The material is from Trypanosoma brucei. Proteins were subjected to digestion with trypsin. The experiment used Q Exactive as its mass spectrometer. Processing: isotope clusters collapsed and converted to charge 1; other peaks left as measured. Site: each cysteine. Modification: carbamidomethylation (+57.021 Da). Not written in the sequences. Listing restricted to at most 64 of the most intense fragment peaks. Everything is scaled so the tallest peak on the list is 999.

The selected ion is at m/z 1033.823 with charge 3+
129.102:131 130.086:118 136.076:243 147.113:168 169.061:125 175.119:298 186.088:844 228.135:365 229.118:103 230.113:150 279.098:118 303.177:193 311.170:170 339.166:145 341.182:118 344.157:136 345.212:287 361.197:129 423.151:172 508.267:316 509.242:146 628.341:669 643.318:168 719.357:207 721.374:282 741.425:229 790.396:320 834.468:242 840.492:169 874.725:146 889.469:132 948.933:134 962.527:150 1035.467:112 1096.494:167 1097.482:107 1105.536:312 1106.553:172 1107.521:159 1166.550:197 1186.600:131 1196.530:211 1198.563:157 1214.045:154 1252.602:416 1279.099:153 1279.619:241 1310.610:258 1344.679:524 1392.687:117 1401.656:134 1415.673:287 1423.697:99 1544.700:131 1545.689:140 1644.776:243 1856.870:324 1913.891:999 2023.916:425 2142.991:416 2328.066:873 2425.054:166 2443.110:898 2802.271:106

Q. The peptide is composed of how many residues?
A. Residue count: 30.

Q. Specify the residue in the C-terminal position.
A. That is arginine (R).

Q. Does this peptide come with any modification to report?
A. None.

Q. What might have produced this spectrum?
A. ANLGSTIDGGATQGPDNADGTSHQLNVFWR
Probability: 99%

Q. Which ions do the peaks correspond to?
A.
y1 +R: 175.119
y2 +W: 361.197
y3 +F: 508.267
y5 +NV: 721.374
y6 +L: 834.468
y7 +Q: 962.527
y9 +SH: 1186.600
y11 +GT: 1344.679
y14 +NAD: 1644.776
y16 +PD: 1856.870
y17 +G: 1913.891
y19 +TQ: 2142.991
y20++ +A: 1107.521
y22 +GG: 2328.066
y23 +D: 2443.110
b2 +AN: 186.088
y17-NH3++: 948.933
y18-H2O: 2023.916
y23-H2O: 2425.054
b2-NH3: 169.061
b4-NH3: 339.166
internal-NL: 228.135
internal-ID: 229.118
internal-TQ: 230.113

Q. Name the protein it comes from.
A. Adenylate kinase (Tb11.02.0990, Q386G1), residues 98 to 127.